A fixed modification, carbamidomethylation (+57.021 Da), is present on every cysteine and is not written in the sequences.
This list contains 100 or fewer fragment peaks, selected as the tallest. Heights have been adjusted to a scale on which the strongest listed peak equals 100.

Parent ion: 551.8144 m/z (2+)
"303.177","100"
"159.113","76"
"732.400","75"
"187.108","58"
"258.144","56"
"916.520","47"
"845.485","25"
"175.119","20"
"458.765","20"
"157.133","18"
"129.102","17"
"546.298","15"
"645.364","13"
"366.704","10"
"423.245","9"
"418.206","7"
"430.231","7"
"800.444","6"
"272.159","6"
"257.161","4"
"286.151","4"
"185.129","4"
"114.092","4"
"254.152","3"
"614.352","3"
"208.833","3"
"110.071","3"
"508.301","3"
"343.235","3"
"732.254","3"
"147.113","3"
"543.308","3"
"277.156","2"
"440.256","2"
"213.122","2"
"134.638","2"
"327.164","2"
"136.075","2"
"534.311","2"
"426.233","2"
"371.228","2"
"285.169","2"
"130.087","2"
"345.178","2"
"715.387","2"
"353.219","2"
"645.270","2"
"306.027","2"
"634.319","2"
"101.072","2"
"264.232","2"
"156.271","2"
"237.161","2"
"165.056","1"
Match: SVAISVKDQR
Match confidence: high, 99%
Formula: C46H83N15O16; Calculated monoisotopic mass: 1101.6142 Da; Precursor error: +0.0 ppm
Labelled peaks:
303.177 y2
159.113 a2
732.400 y6
187.108 b2
258.144 b3
916.520 y8
845.485 y7
175.119 y1
458.765 y8++
157.133 internal-AI-CO
546.298 y4
645.364 y5
366.704 y6++
423.245 y7++
418.206 y3
430.231 internal-SVKD
800.444 b8
272.159 internal-AIS
286.151 y2-NH3
185.129 internal-AI
254.152 internal-AIS-H2O
508.301 y9++
343.235 a4
371.228 b4
285.169 y2-H2O
353.219 b4-H2O
101.072 imm(Q)

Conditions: The sample was prepared from Homo sapiens. Sample conditions: run type: fraction series; material: kidney cortex biopsy, pooled; fraction: gel slice 06. The enzyme used for digestion was trypsin. Data were collected on Q Exactive HF.